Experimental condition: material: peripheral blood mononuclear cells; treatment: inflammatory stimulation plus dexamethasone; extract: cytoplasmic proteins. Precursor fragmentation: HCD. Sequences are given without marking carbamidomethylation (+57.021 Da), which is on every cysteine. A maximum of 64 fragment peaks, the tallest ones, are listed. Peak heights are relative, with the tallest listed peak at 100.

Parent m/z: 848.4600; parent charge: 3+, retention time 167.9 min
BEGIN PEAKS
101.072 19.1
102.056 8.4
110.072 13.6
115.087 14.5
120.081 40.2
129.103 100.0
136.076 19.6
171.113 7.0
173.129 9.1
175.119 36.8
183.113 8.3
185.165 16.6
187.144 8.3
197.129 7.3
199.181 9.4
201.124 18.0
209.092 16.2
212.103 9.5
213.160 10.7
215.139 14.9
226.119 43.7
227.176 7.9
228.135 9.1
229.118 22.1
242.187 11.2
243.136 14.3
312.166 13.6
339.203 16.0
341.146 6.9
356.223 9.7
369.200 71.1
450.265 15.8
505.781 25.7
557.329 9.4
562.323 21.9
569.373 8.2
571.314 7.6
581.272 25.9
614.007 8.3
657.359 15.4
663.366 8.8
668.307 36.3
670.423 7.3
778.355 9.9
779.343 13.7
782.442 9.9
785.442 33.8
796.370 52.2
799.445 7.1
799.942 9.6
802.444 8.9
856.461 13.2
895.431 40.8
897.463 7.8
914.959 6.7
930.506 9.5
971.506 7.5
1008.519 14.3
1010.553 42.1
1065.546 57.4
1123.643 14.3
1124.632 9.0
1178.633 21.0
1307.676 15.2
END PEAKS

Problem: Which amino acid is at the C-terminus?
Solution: Arginine, symbol R.

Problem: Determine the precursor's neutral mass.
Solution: Evaluating 3 × (m/z − 1.00728) gives 2542.358 Da.

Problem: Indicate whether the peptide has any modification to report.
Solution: None.

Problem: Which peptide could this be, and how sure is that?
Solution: IDIKVTDPQLLELGLVQSPDGHR
Posterior probability: 90%

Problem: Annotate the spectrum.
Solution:
175.119: y1 +R
369.200: y3 +GH
581.272: y5 +PD
668.307: y6 +S
796.370: y7 +Q
895.431: y8 +V
1008.519: y9 +L
1065.546: y10 +G
1178.633: y11 +L
1307.676: y12 +E
229.118: b2 +ID
569.373: b5 +IKV
670.423: b6 +T
785.442: b7 +D
1010.553: b9 +PQ
505.781: b9^2+
1123.643: b10 +L
562.323: b10^2+
778.355: y7-H2O
779.343: y7-NH3
201.124: a2
171.113: int LG
185.165: int LV-CO
199.181: int LL-CO
213.160: int LV
215.139: int LE-CO
226.119: int PQ
227.176: int LL
228.135: int VQ
242.187: int IK
243.136: int LE
339.203: int PQL
341.146: int DPQ
101.072: Imm-Q
102.056: Imm-E
110.072: Imm-H

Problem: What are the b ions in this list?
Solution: b2, b5, b6, b7, b9 and b10.